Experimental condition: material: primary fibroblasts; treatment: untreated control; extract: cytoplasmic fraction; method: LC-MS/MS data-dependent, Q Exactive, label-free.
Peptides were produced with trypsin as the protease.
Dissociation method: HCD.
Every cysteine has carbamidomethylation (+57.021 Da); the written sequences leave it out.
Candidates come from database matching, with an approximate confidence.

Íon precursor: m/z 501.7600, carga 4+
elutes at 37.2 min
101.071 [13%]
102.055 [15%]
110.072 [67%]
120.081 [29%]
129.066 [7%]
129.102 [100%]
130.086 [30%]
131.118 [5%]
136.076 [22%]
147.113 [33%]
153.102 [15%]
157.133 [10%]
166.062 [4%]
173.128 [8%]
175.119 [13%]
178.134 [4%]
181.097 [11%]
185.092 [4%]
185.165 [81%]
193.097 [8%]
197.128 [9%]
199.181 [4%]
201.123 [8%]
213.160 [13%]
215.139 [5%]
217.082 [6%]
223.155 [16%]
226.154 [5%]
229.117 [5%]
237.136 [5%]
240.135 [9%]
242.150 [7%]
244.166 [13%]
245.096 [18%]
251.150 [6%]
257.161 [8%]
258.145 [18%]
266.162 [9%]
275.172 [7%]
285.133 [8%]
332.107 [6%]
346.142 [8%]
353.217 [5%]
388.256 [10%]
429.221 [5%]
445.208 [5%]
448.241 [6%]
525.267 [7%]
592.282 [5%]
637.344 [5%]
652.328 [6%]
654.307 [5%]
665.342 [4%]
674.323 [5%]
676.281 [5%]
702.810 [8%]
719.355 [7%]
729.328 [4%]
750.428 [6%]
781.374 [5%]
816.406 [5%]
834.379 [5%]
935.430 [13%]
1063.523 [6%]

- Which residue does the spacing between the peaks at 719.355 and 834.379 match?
  Difference 115.024, in line with aspartate (D) (residue mass 115.027).

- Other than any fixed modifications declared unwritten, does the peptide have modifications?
  Yes: oxidation on M4.

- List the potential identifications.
  LVPM[Oxidation]TVFHKTDSEDLQK
Conf.: 99%
Close rivals: none

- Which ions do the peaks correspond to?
  147.113 -> y1; 275.172 -> y2; 388.256 -> y3; 719.355 -> y6; 834.379 -> y7; 935.430 -> y8; 1063.523 -> y9; 674.323 -> y11²⁺; 213.160 -> b2; 429.221 -> b11³⁺; 129.102 -> y1-H2O; 130.086 -> y1-NH3; 257.161 -> y2-H2O; 258.145 -> y2-NH3; 592.282 -> y10-NH3²⁺; 185.165 -> a2; 173.128 -> internal-TV-CO; 197.128 -> internal-VP; 201.123 -> internal-TV; 217.082 -> internal-TD; 229.117 -> internal-DL; 242.150 -> internal-LQ; 245.096 -> internal-PM[Oxidation]; 266.162 -> internal-HK; 285.133 -> internal-FH; 332.107 -> internal-DSE; 346.142 -> internal-PM[Oxidation]T; 445.208 -> internal-VPM[Oxidation]T; 101.071 -> Q immonium; 102.055 -> E immonium; 110.072 -> H immonium; 120.081 -> F immonium

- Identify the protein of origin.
  Prolyl endopeptidase-like (PREPL, Q4J6C6), residues 455 to 471.